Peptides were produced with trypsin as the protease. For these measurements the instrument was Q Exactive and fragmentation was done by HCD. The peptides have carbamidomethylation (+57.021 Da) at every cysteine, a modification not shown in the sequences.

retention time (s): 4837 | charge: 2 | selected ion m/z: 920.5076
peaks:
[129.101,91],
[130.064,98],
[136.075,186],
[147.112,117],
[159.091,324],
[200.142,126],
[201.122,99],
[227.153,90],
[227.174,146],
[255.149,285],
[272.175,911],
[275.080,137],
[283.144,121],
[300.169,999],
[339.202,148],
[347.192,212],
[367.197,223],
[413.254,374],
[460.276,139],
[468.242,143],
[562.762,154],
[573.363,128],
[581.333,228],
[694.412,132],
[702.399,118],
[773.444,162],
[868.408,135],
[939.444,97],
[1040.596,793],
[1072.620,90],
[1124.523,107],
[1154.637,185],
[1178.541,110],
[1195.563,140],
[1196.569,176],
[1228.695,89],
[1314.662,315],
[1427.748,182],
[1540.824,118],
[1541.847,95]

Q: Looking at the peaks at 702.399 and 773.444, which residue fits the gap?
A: gap=71.045; residue=alanine (A); residue mass=71.037

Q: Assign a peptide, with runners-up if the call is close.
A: WLLLCNPGLAELIAEK (prob. 0.99)

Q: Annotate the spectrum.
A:
y1-H2O+	129.101
y1+	147.112
immonium W	159.091
int LL	227.174
a2+	272.175
int CN	275.080
b2+	300.169
int PGLA	339.202
y3+	347.192
b3+	413.254
y4+	460.276
int PGLAE	468.242
y5+	573.363
y6+	702.399
y7+	773.444
y10+	1040.596
y11+	1154.637
y12+	1314.662
y13+	1427.748
y14+	1540.824

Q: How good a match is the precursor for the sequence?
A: The calculated m/z is 920.5055, so the error is +2.3 ppm.

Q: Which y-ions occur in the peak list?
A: y1, y3, y4, y5, y6, y7, y10, y11, y12, y13 and y14.

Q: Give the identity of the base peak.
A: You are looking at b2+ at m/z 300.169, which corresponds to the first 2 residues (WL), charge 1+.